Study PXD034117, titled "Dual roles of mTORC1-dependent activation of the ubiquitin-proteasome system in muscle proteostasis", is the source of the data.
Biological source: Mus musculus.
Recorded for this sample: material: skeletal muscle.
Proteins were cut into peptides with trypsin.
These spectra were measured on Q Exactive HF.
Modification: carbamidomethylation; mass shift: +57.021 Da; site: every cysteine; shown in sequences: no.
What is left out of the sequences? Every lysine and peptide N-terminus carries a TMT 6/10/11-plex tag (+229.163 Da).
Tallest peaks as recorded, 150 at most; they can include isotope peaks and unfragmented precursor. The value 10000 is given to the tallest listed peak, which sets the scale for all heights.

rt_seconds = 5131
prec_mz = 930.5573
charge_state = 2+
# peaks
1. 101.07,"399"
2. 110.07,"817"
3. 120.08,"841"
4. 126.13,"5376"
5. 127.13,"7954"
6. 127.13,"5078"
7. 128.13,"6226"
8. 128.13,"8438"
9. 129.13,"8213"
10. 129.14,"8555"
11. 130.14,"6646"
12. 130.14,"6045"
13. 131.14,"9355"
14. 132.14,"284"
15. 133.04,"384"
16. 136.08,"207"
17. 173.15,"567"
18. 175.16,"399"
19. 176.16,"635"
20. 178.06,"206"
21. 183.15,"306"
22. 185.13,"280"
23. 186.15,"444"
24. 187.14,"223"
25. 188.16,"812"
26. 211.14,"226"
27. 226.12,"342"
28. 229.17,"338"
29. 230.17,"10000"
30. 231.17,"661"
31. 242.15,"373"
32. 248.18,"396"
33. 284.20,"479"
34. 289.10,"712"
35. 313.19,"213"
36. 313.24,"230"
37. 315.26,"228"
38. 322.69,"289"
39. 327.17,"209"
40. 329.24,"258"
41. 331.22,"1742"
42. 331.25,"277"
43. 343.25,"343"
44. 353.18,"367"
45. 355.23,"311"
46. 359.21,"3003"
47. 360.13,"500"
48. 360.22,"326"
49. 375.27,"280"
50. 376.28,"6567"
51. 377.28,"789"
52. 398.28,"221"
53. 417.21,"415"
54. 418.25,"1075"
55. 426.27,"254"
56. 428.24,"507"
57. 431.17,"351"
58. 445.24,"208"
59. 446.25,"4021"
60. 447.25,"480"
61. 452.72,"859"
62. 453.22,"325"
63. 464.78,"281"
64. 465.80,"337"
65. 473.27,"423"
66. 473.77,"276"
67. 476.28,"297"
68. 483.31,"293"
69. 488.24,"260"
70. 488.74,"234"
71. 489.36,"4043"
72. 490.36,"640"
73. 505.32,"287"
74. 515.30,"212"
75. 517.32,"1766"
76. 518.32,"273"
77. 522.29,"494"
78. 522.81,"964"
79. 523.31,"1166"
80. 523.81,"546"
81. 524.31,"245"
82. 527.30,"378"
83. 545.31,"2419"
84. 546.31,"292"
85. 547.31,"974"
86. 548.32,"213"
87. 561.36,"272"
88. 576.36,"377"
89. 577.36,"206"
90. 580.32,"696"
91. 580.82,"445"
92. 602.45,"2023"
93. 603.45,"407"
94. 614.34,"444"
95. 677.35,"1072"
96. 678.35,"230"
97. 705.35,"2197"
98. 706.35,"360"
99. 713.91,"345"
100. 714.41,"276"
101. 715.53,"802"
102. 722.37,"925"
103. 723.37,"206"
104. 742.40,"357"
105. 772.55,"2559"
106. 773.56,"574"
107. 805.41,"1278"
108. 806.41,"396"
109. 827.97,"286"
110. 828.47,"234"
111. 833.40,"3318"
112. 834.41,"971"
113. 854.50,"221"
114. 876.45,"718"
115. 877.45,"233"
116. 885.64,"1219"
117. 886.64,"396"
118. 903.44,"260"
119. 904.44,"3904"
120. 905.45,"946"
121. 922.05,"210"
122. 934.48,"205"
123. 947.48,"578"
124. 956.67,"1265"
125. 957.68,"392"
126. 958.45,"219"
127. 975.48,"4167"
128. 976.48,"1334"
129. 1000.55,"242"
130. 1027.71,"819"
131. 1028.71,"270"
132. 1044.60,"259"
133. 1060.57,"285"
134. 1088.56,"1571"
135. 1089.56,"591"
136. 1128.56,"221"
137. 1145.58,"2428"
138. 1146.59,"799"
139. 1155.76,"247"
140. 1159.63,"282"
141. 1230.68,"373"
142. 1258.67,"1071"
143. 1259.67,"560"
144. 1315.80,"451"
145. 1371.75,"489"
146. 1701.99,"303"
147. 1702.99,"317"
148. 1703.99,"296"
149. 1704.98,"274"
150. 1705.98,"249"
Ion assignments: 376.28 y1 +K; 489.36 y2 +L; 602.45 y3 +I; 715.53 y4 +L; 772.55 y5 +G; 885.64 y6 +L; 956.67 y7 +A; 1027.71 y8 +A; 1155.76 y9 +Q; 1315.80 y10 +C; 359.21 b1 +E; 446.25 b2 +S; 545.31 b3 +V; 705.35 b4 +C; 833.40 b5 +Q; 904.44 b6 +A; 975.48 b7 +A; 1088.56 b8 +L; 1145.58 b9 +G; 1258.67 b10 +L; 1371.75 b11 +I; 428.24 b2-H2O; 527.30 b3-H2O; 958.45 b7-NH3; 1128.56 b9-NH3; 331.22 a1; 418.25 a2; 517.32 a3; 677.35 a4; 805.41 a5; 876.45 a6; 947.48 a7; 1060.57 a8; 1230.68 a10; 922.05 precursor-NH3^2; 185.13 internal-AL; 242.15 internal-ALG; 284.20 internal-LGL; 289.10 internal-CQ; 313.19 internal-AALG; 355.23 internal-ALGL; 360.13 internal-CQA; 431.17 internal-CQAA; 101.07 Imm-Q; 133.04 Imm-C(cam); 230.17 cleaved tag; 126.13 tag reporter; 127.13 tag reporter; 127.13 tag reporter; 128.13 tag reporter; 128.13 tag reporter; 129.13 tag reporter; 129.14 tag reporter; 130.14 tag reporter; 130.14 tag reporter; 131.14 tag reporter; 132.14 tag reporter M+1; 231.17 cleaved tag M+1; 360.22 b1 M+1; 377.28 y1 M+1; 447.25 b2 M+1; 490.36 y2 M+1; 518.32 a3 M+1; 603.45 y3 M+1; 678.35 a4 M+1; 706.35 b4 M+1; 773.56 y5 M+1; 806.41 a5 M+1; 834.41 b5 M+1; 877.45 a6 M+1; 886.64 y6 M+1; 905.45 b6 M+1; 957.68 y7 M+1; 976.48 b7 M+1; 1028.71 y8 M+1; 1089.56 b8 M+1; 1146.59 b9 M+1; 1259.67 b10 M+1
ID: ESVCQAALGLILK
Conf.: 99%
Modified residues: only the fixed ones | Theoretical neutral mass: 1859.0956 Da | Intensity explained: 85% | Bond coverage: 12 of 12 | Source protein: Methylcrotonoyl-CoA carboxylase subunit alpha, mitochondrial (Mccc1, Q99MR8)